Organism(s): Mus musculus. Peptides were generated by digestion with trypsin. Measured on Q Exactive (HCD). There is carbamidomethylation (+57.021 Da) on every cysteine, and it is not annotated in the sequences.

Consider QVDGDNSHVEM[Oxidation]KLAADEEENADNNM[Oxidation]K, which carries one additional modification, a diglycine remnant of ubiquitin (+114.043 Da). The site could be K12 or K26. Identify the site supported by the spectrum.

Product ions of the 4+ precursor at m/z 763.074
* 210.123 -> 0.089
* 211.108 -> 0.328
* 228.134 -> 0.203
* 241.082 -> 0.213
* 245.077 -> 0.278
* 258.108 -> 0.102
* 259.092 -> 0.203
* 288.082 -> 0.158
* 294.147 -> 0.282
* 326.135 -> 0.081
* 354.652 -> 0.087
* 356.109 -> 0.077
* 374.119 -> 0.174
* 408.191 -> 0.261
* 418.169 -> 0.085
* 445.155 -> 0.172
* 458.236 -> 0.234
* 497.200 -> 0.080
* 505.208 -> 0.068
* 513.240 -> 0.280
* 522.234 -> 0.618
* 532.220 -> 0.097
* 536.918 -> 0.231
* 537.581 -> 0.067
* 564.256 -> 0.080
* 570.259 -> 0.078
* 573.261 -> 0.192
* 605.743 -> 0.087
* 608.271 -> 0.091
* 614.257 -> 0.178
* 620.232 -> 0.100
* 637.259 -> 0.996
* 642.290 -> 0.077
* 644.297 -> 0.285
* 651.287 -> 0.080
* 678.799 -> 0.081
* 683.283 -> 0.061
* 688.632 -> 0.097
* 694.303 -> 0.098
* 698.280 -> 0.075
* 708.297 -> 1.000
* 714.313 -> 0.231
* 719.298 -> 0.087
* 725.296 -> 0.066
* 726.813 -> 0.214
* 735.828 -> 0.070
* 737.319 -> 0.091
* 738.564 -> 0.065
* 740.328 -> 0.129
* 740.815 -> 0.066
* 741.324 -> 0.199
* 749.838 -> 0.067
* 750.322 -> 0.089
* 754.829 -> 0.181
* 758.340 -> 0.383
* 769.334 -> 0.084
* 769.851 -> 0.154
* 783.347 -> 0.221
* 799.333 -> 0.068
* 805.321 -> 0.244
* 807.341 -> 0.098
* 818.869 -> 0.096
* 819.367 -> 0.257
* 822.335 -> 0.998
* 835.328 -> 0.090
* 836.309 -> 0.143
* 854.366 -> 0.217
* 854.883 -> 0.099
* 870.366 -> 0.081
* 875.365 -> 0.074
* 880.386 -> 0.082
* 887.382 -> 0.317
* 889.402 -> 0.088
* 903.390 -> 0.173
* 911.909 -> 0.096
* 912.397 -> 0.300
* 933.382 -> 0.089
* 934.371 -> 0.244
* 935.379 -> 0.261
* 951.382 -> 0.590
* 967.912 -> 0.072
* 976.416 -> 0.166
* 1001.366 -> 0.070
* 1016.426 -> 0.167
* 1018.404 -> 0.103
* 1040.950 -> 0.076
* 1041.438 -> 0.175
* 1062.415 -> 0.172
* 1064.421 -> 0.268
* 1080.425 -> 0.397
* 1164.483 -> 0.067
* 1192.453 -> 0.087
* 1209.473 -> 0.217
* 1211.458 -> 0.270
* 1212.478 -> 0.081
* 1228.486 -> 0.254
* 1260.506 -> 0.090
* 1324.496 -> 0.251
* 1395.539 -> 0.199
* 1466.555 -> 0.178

The residue carrying it is K12: QVDGDNSHVEM[Oxidation]K[GG]LAADEEENADNNM[Oxidation]K. The evidence from y5 at 637.259, y6 at 708.297 and y8 at 951.382 fits K12 and not K26.

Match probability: 0.99
Peak assignments: 708.297: y6; 822.335: y7; 637.259: y5; 522.234: y4; 951.382: y8; 1080.425: y9; 758.340: y7-CH4SO; 211.108: b2-NH3; 887.382: y8-CH4SO; 912.397: b16-NH3++; 644.297: y6-CH4SO; 294.147: y2; 245.077: internal-DE; 1211.458: b11-NH3; 1064.421: b10-NH3; 408.191: y3; 935.379: b9-NH3; 819.367: b14-NH3++; 1228.486: b11; 1324.496: y11; 805.321: y7-NH3; 458.236: y4-CH4SO; 783.347: b13-H2O++; 1209.473: y10; 726.813: b12-H2O++; 241.082: internal-EE-H2O; 259.092: internal-EE; 228.134: b2; 1395.539: y12; 573.261: y5-CH4SO; 1466.555: y13; 1041.438: b18-NH3++; 374.119: internal-DEE; 1062.415: y9-H2O; 445.155: internal-ADEE; 1016.426: y9-CH4SO; 976.416: b17-H2O++; 288.082: internal-DGD; 836.309: b8-NH3; 258.108: internal-AAD; 620.232: y5-NH3; 854.883: b15-NH3++; 532.220: b10-H2O++; 911.909: b16-H2O++; 818.869: b14-H2O++; 835.328: b8-H2O; 210.123: b2-H2O; 605.743: b11-H2O++; 1192.453: y10-NH3; 354.652: y6++; 418.169: b8-H2O++; 326.135: b3-NH3; 497.200: b5-H2O; 356.109: internal-DEE-H2O; 1040.950: b18-H2O++; 505.208: y4-NH3; 1164.483: b11-CH4SO